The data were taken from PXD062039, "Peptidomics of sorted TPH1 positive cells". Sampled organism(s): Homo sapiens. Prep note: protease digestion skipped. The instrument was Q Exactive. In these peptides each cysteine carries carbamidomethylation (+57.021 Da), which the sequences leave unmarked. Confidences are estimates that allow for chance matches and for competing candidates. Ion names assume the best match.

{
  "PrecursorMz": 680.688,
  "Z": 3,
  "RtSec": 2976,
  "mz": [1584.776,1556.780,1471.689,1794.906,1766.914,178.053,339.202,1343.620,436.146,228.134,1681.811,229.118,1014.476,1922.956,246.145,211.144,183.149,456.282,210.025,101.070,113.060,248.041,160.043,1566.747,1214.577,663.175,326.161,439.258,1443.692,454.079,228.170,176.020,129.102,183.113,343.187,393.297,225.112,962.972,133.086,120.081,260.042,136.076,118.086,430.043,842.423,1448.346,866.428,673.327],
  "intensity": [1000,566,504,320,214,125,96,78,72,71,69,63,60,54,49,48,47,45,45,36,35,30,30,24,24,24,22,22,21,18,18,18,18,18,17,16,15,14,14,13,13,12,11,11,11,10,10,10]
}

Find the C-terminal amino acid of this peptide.
Residue: valine (V).

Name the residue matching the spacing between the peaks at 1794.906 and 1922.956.
For a gap of 128.050, the match is glutamine (Q), with residue mass 128.059.

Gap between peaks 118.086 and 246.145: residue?
A gap of 128.059 fits glutamine (Q), residue mass 128.059.

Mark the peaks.
118.086 (y(1) +V), 246.145 (y(2) +Q), 456.282 (y(4) +PL), 343.187 (b(2) +WR), 1014.476 (b(8)), 1214.577 (b(10) +SL), 1343.620 (b(11) +E), 1471.689 (b(13) +AG), 1584.776 (b(14) +L), 1681.811 (b(15) +P), 1794.906 (b(16) +L), 1922.956 (b(17) +Q), 228.134 (y(2)-18), 229.118 (y(2)-17), 439.258 (y(4)-17), 326.161 (b(2)-17), 1566.747 (b(14)-18), 1443.692 (a(13)), 1556.780 (a(14)), 1766.914 (a(16)), 183.149 (int LP-28), 211.144 (int LP), 339.202 (int PLQ), 101.070 (immonium Q)

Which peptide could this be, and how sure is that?
WRPSSREDSLEAGLPLQV
Conf.: 0.99

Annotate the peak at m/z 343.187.
The ion observed at m/z 343.187 is b(2). It represents the first 2 residues (WR), charge 1+.